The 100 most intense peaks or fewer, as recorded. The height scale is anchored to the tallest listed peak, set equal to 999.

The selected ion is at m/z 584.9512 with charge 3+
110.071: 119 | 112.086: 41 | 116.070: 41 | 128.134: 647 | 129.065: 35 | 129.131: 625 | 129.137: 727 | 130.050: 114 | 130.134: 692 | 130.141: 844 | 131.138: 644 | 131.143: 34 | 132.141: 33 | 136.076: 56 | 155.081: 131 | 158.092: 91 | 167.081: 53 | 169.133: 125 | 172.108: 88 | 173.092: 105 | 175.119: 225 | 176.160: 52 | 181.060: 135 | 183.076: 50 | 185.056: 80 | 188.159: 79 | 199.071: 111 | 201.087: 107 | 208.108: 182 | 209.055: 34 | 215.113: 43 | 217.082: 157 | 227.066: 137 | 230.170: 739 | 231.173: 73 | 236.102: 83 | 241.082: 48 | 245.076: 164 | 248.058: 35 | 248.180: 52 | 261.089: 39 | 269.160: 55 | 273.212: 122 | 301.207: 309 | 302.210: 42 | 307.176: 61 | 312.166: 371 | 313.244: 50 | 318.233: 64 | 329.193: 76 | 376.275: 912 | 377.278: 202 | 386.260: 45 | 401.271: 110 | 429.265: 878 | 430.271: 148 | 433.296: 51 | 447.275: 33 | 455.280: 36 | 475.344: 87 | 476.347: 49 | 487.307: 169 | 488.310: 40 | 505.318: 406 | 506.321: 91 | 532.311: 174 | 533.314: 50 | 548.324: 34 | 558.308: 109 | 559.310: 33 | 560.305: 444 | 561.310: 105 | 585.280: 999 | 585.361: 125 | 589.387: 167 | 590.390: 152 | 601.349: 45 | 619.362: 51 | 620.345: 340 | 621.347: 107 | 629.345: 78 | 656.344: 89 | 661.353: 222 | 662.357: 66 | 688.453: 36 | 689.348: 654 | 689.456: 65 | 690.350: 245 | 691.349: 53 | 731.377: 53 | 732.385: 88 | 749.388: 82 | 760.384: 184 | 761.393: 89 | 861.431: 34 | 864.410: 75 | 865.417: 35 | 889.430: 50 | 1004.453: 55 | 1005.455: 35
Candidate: [TMT6plex]-AQMEAEDEDEK[TMT6plex]
Assignment confidence: secure
PTMs: a TMT 6/10/11-plex tag on the N-terminus and a TMT 6/10/11-plex tag on K11 | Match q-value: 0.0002 | From protein: RUN and FYVE domain-containing protein 2 (RUFY2, Q8WXA3)
Peak assignments:
  128.134 reporter ion
  129.131 reporter ion
  129.137 reporter ion
  130.134 reporter ion
  130.141 reporter ion
  131.138 reporter ion
  131.143 reporter ion
  132.141 reporter ion 13C
  173.092 int EA-CO
  183.076 int EA-H2O
  201.087 int EA
  217.082 int ED-CO
  227.066 int ED-H2O
  230.170 cleaved tag
  231.173 cleaved tag 13C
  245.076 int ED
  261.089 int ME
  273.212 a1
  301.207 b1
  302.210 b1 13C
  376.275 y1
  377.278 y1 13C
  401.271 a2
  429.265 b2
  430.271 b2 13C
  487.307 y2-H2O
  488.310 y2-H2O 13C
  505.318 y2
  506.321 y2 13C
  532.311 a3
  533.314 a3 13C
  560.305 b3
  561.310 b3 13C
  620.345 y3
  621.347 y3 13C
  661.353 a4
  662.357 a4 13C
  689.348 b4
  690.350 b4 13C
  691.349 b4 13C2
  731.377 y4-H2O
  732.385 a5
  749.388 y4
  760.384 b5
  761.393 b5 13C
  861.431 a6
  864.410 y5
  865.417 y5 13C
  889.430 b6
  1004.453 b7
  1005.455 b7 13C

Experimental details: Taxon: Homo sapiens. The digesting enzyme was trypsin. MS used: Q Exactive.